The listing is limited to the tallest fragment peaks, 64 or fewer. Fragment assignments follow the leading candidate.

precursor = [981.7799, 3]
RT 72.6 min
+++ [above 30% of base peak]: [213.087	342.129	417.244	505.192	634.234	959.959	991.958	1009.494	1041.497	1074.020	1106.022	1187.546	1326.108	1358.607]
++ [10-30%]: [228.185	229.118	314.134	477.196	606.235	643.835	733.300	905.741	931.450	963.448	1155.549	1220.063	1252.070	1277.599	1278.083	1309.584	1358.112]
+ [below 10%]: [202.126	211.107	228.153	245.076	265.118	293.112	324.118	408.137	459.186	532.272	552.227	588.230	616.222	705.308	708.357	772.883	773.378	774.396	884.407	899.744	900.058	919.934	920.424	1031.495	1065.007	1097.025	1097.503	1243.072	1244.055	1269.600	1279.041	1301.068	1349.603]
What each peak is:
417.24 → y3
532.27 → y4
774.40 → y6
1031.50 → y8
643.84 → y10++
708.36 → y11++
772.88 → y12++
919.93 → y14++
963.45 → y15++
991.96 → y16++
1041.50 → y17++
1106.02 → y18++
1187.55 → y19++
1252.07 → y20++
1309.58 → y21++
1358.11 → y22++
905.74 → y22+++
229.12 → b2
733.30 → b6
931.45 → y15-CH4SO++
959.96 → y16-CH4SO++
1009.49 → y17-CH4SO++
1074.02 → y18-CH4SO++
1097.03 → y18-H2O++
1097.50 → y18-NH3++
1155.55 → y19-CH4SO++
1220.06 → y20-CH4SO++
1243.07 → y20-H2O++
1301.07 → y21-NH3++
1326.11 → y22-CH4SO++
1349.60 → y22-NH3++
211.11 → b2-H2O
552.23 → b5-H2O
705.31 → a6
324.12 → internal PDE-H2O
342.13 → internal PDE
408.14 → internal DEY
505.19 → internal PDEY
634.23 → internal PDEYE
773.38 → y12++ isotope
1358.61 → y22++ isotope
Top candidate: EVPDEYEVGSFM(+15.99)EEVRQELEDLER (very high)
Modified residues: oxidation on M12 | Chemical formula: C125H191N31O49S | Monoisotopic mass: 2942.3128 Da | Precursor mass error: +1.7 ppm | Intensity explained: 78% | Backbone bonds with an ion: 16 of 23 | Species: Homo sapiens | Neutral mass: 2942.318 Da | Order taken from the database: E1-V2, F11-M12, V15-R16, Q17-E18, L19-E20, L22-R24

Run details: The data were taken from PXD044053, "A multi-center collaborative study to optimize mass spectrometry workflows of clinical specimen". This one is from Homo sapiens. Protease used: trypsin. Acquired with HCD fragmentation.